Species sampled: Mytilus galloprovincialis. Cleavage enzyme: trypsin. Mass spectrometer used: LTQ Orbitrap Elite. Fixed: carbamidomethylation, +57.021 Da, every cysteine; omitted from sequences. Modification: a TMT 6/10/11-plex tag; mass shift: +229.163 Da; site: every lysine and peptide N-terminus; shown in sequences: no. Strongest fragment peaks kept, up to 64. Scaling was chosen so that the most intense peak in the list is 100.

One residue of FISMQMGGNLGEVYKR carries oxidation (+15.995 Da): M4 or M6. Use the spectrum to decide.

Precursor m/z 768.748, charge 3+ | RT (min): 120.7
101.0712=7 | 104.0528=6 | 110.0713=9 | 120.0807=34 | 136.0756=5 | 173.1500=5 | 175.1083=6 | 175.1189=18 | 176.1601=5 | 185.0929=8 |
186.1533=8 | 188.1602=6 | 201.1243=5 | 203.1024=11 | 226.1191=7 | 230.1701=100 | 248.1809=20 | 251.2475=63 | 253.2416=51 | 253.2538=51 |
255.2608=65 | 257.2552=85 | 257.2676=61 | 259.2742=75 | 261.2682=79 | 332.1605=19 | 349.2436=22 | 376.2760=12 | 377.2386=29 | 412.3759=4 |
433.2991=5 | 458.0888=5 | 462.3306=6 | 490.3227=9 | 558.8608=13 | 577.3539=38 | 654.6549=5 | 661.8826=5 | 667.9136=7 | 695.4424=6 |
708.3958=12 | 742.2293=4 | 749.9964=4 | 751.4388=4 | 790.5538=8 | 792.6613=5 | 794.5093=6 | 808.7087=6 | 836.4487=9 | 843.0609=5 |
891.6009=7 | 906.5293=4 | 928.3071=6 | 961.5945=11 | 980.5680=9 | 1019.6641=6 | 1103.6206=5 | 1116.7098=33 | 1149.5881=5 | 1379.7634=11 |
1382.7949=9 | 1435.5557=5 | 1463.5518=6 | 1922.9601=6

For b4 at 708.3958 and b5 at 836.4487, M6 gives a match and placement on M4 gives none. The peptide is FISMQM[+15.9949]GGNLGEVYKR; the site is M6.

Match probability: 99%
Fragment matches:
175.1189: y1 +R
695.4424: y3 +YK
794.5093: y4 +V
980.5680: y6 +GE
377.2386: b1 +F
490.3227: b2 +I
577.3539: b3 +S
708.3958: b4 +M
836.4487: b5 +Q
906.5293: y5-NH3
349.2436: a1
462.3306: a2
101.0712: imm(Q)
104.0528: imm(M)
120.0807: imm(F)
136.0756: imm(Y)
230.1701: intact tag